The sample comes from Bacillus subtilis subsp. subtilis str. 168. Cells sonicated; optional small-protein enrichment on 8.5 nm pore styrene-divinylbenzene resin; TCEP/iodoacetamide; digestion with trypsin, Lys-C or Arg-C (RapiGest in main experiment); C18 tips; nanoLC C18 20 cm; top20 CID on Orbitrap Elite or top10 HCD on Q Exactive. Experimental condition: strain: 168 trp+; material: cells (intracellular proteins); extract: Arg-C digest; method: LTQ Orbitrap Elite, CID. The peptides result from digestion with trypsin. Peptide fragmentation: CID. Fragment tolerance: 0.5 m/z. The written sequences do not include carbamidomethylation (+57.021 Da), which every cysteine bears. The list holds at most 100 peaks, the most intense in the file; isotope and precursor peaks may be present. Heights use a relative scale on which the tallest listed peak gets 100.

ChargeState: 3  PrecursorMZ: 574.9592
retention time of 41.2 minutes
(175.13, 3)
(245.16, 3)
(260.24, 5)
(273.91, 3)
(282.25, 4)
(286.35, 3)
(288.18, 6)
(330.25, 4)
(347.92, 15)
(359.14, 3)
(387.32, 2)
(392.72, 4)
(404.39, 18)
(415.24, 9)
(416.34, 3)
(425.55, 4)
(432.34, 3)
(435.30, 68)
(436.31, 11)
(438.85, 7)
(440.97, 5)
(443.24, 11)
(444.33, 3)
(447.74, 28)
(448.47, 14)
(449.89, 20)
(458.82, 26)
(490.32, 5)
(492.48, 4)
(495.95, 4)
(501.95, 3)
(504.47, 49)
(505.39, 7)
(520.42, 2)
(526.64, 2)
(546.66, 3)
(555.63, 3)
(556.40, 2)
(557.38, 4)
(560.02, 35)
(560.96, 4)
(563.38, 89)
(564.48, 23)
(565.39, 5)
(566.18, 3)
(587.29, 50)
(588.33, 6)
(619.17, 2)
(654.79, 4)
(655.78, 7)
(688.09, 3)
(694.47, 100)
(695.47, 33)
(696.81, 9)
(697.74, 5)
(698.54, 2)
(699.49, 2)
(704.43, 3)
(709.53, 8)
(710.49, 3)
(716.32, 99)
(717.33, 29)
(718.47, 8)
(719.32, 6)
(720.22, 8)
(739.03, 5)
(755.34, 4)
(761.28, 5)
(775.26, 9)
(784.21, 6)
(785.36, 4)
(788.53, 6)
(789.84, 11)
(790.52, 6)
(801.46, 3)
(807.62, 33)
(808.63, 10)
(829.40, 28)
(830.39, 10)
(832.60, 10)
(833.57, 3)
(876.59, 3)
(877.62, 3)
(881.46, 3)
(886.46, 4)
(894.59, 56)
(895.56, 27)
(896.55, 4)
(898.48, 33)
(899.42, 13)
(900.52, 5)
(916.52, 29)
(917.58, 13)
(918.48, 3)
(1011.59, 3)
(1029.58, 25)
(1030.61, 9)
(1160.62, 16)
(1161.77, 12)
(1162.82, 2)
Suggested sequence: REEGDEISLMKFIR (0.90)
Mods: none | Theoretical neutral mass: 1721.8771 Da | Protein's organism: Bacillus subtilis | Neutral mass: 1721.856 Da | Stretches of unproven order: R1-E2, E3-D5
Assigned peaks: 175.13 is y1; 286.35 is b2; 288.18 is y2; 347.92 is y5++; 387.32 is a3; 404.39 is y6++; 415.24 is b3 or b7++; 435.30 is y3; 436.31 is y3 isotope; 447.74 is y7++; 449.89 is b8-H2O++; 458.82 is b8++; 504.47 is y8++; 560.02 is y9-H2O++; 563.38 is y4; 564.48 is y4 isotope; 587.29 is b5; 588.33 is b5 isotope; 694.47 is y5; 695.47 is y5 isotope; 709.53 is b12-H2O++; 716.32 is b6; 717.33 is b6 isotope; 775.26 is b13++ or y13-H2O++; 790.52 is y6-NH3; 807.62 is y6; 808.63 is y6 isotope; 829.40 is b7; 830.39 is b7 isotope; 876.59 is y7-H2O; 894.59 is y7; 895.56 is y7 isotope; 898.48 is b8-H2O; 899.42 is b8-H2O isotope; 916.52 is b8; 917.58 is b8 isotope; 1029.58 is b9; 1030.61 is b9 isotope; 1160.62 is b10; 1161.77 is b10 isotope